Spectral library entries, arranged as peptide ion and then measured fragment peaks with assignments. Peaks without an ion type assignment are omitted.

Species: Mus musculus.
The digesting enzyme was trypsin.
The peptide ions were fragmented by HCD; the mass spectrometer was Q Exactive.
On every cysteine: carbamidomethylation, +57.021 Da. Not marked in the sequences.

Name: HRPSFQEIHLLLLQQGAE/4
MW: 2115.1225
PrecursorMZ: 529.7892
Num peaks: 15
148.060 49 y1
219.098 15 y2
378.194 10 b9 3+
415.889 16 b10 3+
441.714 10 b7 2+
453.583 36 b11 3+
491.278 48 b12 3+
498.254 14 b8 2+
566.786 88 b9 2+
623.328 89 b10 2+
679.870 99 b11 2+
736.412 100 b12 2+
792.955 31 b13 2+
882.427 15 b7
995.513 15 b8
Estimated confidence: almost certain

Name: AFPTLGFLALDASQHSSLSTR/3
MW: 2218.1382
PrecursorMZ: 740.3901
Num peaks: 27
171.113 48 internal LG
175.119 15 y1
181.097 55 internal PT-H2O
191.118 54 a2
199.108 40 internal PT
273.160 13 y5-H2O 2+
318.181 21 internal LGF
363.201 21 y3
369.214 13 internal PTLG
537.271 38 y10 2+
650.349 54 y6
651.332 23 y12 2+
667.684 42 y19 3+
686.841 55 y13 2+
743.385 57 y14 2+
787.408 71 y7
845.432 100 y16 2+
901.978 61 y17 2+
915.460 21 y8
952.498 52 y18 2+
1001.026 19 y19 2+
1001.525 46 y19 2+ 13C
1002.493 50 y9
1073.531 45 y10
1188.571 78 y11
1301.648 61 y12
1372.684 53 y13
Estimated confidence: almost certain